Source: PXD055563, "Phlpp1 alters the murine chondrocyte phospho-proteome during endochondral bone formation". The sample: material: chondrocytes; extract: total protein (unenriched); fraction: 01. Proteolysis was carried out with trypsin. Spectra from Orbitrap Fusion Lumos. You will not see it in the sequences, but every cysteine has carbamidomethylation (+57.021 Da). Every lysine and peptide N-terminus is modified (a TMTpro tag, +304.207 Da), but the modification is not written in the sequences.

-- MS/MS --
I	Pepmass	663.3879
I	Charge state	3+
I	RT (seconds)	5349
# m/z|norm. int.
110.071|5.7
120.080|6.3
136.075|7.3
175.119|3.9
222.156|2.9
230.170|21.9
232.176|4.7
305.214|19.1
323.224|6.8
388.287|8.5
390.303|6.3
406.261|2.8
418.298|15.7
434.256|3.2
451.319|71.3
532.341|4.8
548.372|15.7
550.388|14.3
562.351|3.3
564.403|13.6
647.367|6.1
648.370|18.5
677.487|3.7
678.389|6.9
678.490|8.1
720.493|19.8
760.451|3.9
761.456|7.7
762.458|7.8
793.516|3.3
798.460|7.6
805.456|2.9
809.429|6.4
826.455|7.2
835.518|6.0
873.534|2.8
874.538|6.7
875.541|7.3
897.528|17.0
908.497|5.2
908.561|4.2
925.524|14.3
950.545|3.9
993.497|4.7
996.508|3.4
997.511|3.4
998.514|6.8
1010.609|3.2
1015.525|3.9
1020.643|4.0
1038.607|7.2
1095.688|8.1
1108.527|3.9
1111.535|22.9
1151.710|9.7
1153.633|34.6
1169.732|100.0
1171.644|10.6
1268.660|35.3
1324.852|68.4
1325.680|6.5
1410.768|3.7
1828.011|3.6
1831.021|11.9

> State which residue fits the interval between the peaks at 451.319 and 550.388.
The interval measures 99.069 and matches valine (V), residue mass 99.068.

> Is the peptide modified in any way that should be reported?
Yes, this peptide carries deamidation on N8.

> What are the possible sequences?
RFSMVIDN[Deamidated]GIVK (confident, 99%)

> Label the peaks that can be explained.
120.080 = imm F | 305.214 = tag ion | 451.319 = y1 | 550.388 = y2 | 647.367 = y9^2 | 678.389 = b3-17 | 720.493 = y4 | 798.460 = a4 | 809.429 = b4-17 | 826.455 = b4 | 835.518 = y5 | 897.528 = a5 | 908.497 = b5-17 | 925.524 = b5 | 950.545 = y6 | 1010.609 = a6 | 1038.607 = b6 | 1153.633 = b7 | 1268.660 = b8 | 1325.680 = b9

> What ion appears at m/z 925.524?
m/z 925.524 = b5; the first 5 residues (RFSMV), charge 1+.

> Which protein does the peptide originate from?
Peroxiredoxin-5, mitochondrial (Prdx5, P99029), residues 176 to 187.

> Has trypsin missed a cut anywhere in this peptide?
The missed-cleavage count is 1, with no cut after R1.